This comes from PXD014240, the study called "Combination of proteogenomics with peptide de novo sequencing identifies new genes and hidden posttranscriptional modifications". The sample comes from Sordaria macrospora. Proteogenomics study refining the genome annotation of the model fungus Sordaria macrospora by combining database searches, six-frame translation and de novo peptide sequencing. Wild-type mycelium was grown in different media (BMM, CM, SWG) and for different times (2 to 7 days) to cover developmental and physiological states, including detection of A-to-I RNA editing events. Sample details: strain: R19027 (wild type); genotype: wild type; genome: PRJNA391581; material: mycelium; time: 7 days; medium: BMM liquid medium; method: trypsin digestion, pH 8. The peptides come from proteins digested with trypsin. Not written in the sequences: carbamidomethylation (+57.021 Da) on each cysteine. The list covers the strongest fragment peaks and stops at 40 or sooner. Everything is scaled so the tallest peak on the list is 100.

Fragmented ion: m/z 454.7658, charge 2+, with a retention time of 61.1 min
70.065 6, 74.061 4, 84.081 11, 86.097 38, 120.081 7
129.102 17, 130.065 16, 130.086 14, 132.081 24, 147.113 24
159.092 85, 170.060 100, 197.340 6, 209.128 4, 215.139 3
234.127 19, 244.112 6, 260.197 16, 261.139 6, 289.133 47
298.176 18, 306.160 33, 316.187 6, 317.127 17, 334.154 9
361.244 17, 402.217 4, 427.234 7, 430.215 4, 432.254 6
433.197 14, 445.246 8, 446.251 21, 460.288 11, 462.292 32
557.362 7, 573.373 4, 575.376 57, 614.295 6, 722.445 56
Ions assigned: y1 +K (147.11); y2 +L (260.20); y3 +T (361.24); y4 +T (462.29); y5 +L (575.38); y6 +F (722.45); b2 +WF (334.15); y1-H2O (129.10); y1-NH3 (130.09); y5-H2O (557.36); a2 (306.16); precursor-NH3^2 (446.25); internal-LT (215.14); internal-LTT-H2O (298.18); internal-LTT (316.19); Imm-T (74.06); Imm-K-NH3 (84.08); Imm-L/I (86.10); Imm-F (120.08); Imm-W (159.09)
Assignment: WFLTTLK
Posterior probability: 99%
Mods: none
Formula: C46H69N9O10
Calculated mass: 907.5167 Da
Matched intensity: 60%
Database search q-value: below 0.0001
Protein: Oxysterol-binding protein (SMACR_04218, A0A8S8ZQZ7)
Protein positions: 81-87
Taxon: Sordaria macrospora
Observed mass: 907.517 Da
Order taken from the database: none